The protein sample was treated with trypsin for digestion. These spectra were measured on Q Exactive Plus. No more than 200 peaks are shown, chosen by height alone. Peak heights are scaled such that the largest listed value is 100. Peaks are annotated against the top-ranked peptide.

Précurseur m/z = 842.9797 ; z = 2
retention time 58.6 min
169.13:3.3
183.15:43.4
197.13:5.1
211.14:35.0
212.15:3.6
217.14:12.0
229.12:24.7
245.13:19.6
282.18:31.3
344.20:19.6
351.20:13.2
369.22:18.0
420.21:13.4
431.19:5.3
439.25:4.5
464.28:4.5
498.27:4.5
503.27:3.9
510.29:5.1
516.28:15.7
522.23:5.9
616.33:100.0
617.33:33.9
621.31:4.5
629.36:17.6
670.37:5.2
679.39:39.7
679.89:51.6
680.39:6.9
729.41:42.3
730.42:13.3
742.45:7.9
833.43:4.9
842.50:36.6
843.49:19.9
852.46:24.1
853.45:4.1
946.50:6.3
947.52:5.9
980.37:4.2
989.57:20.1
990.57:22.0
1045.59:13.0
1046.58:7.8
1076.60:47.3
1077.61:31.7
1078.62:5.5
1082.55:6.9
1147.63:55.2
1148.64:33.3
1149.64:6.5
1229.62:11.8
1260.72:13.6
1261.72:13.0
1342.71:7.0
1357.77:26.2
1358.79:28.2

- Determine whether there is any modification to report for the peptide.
  No, none.

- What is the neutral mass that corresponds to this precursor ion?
  M = (m/z − 1.00728) × 2 = 1683.945 Da.

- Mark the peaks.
  616.33 = y6, 1147.63 = y11, 679.89 = y13++ isotope, 1076.60 = y10, 183.15 = int. PL-CO, 729.41 = y7, 679.39 = y13++, 211.14 = int. PL, 617.33 = y6 isotope, 1148.64 = y11 isotope, 282.18 = int. PLA, 1357.77 = y13, 229.12 = b2, 990.57 = y9 isotope, 989.57 = y9, 629.36 = int. PLASFI, 516.28 = int. PLASF, 1260.72 = y12, 420.21 = y4, 730.42 = y7 isotope, 1261.72 = y12 isotope, 680.39 = y13++ 2nd isotope, 1149.64 = y11 2nd isotope, 670.37 = y13-H2O++, 197.13 = int. VP, 439.25 = int. IPVE, 212.15 = int. PL isotope, 169.13 = int. VP-CO

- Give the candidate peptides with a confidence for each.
  LDVPLASFIIPVEGSK (almost certain, 99%)
Likely co-fragmented peptide: MLVLFETPGGYAIFK, 2+, precursor 843.45. Ions: 245.13 = b2, 344.20 = b3, 852.46 = y8, 1082.55 = y10, 1229.62 = y11